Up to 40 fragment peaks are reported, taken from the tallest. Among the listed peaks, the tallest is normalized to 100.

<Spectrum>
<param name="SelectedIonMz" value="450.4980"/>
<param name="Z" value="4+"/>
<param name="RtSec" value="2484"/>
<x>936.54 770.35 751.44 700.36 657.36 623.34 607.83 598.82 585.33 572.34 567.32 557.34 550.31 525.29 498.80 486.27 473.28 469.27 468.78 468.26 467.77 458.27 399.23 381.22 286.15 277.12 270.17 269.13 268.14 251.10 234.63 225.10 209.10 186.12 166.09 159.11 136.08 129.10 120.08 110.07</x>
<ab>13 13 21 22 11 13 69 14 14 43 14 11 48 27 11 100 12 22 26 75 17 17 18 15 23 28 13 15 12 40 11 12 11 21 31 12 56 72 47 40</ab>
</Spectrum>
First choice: ERLSVDYGKKSKLEF
Estimated confidence: 99%
PTMs: none; Elemental formula: C81H131N21O25; Error: +0.2 ppm; Share of listed intensity explained: 66%; Backbone bonds with an ion: 9 of 14; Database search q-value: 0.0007
Annotated peaks:
y1 166.09
y5 623.34
y6 751.44
y8 936.54
y8²⁺ 468.78
y9²⁺ 550.31
y10²⁺ 607.83
y11²⁺ 657.36
b2 286.15
b3 399.23
b4 486.27
b6 700.36
y2-H2O 277.12
y10-H2O²⁺ 598.82
b2-H2O 268.14
b2-NH3 269.13
b3-H2O 381.22
b4-H2O 468.26
b4-H2O²⁺ 234.63
b5-H2O 567.32
a4 458.27
internal GK 186.12
imm F 120.08
imm Y 136.08

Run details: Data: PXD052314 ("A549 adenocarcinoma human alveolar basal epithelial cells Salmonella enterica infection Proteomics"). The study's record names Escherichia coli and Homo sapiens. Sample details: strain: A549; material: cells. Proteolytic digestion was not part of the sample preparation. Note that the data were acquired on Orbitrap Exploris 480 with HCD fragmentation.